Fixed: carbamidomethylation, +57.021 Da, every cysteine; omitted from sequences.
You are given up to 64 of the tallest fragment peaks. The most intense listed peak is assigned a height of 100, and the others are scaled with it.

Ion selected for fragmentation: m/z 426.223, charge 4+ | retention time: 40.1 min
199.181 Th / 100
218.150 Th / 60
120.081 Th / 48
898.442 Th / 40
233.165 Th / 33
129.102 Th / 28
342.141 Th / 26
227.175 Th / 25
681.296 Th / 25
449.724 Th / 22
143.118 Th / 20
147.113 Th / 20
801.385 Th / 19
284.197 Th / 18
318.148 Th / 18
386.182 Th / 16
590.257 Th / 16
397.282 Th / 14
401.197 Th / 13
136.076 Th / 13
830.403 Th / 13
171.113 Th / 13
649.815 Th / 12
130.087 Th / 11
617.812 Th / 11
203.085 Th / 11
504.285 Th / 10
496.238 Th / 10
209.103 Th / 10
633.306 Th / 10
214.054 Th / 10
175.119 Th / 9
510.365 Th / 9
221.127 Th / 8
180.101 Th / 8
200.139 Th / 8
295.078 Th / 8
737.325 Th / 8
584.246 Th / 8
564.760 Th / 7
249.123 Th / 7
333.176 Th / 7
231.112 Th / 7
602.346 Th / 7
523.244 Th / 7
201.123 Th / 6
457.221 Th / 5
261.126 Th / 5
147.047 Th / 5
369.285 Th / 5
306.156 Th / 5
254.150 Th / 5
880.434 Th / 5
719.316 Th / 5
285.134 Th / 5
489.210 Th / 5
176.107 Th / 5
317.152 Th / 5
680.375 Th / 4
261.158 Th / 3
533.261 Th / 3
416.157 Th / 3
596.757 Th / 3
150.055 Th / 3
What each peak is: 147.113 = y1 | 218.150 = y2 | 333.176 = y3 | 496.238 = y4 | 633.306 = y5 | 317.152 = y5^2 | 801.385 = y7 | 401.197 = y7^2 | 898.442 = y8 | 449.724 = y8^2 | 523.244 = y9^2 | 596.757 = y10^2 | 227.175 = b2 | 397.282 = b4 | 510.365 = b5 | 129.102 = y1-H2O | 130.087 = y1-NH3 | 200.139 = y2-H2O | 201.123 = y2-NH3 | 880.434 = y8-H2O | 564.760 = y10-CH4SO^2 | 199.181 = a2 | 369.285 = a4 | 143.118 = int(LG-CO) | 171.113 = int(LG) | 209.103 = int(AH) | 261.126 = int(LM[Oxidation]) | 284.197 = int(ILG) | 295.078 = int(M[Oxidation]M[Oxidation]) | 306.156 = int(PAH) | 318.148 = int(GLM[Oxidation]) | 416.157 = int(HYD) | 584.246 = int(PAHYD) | 681.296 = int(PPAHYD) | 136.076 = immonium Y
Proposed peptides:
1. LILGLM[Oxidation]M[Oxidation]PPAHYDAK, almost certain, 99%
Modifications: oxidation on M6 and oxidation on M7 | Formula: C77H124N18O21S2 | Intensity explained: 65% | Bonds covered: 11 of 14 | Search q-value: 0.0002 | Stretches of unproven order: L3-G4, P9-A10

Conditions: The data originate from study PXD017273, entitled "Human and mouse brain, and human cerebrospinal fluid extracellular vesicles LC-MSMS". Organisms in this study: Homo sapiens and Mus musculus. Conditions of this sample: material: cerebrospinal fluid extracellular vesicles; extract: phosphatidylserine affinity capture (MagCapture), in-gel digestion. Peptides were produced with trypsin as the protease. Acquired on Q Exactive HF with HCD.